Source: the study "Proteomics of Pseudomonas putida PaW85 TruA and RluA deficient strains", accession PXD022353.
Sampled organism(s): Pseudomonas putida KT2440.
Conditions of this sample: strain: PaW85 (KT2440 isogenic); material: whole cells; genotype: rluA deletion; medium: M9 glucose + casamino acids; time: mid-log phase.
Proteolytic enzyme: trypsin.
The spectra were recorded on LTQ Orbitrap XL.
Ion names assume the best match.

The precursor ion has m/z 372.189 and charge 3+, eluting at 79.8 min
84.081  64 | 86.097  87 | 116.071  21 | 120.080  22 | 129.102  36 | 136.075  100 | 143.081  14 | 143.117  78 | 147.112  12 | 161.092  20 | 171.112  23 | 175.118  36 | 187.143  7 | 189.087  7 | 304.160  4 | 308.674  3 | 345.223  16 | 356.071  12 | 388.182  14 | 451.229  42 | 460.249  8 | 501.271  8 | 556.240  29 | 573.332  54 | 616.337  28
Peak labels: 84.081 (Imm-K-NH3); 86.097 (Imm-L/I); 120.080 (Imm-F); 136.075 (Imm-Y); 175.118 (y1); 304.160 (y2); 388.182 (b4); 451.229 (y3)
Proposed peptide: KGSDLYFER
Conf.: 0.99
Mods: none
Molecular formula: C50H75N13O16
Matched intensity: 49%
Measured neutral mass: 1113.545 Da
Stretches of unproven order: K1-D4, L5-Y6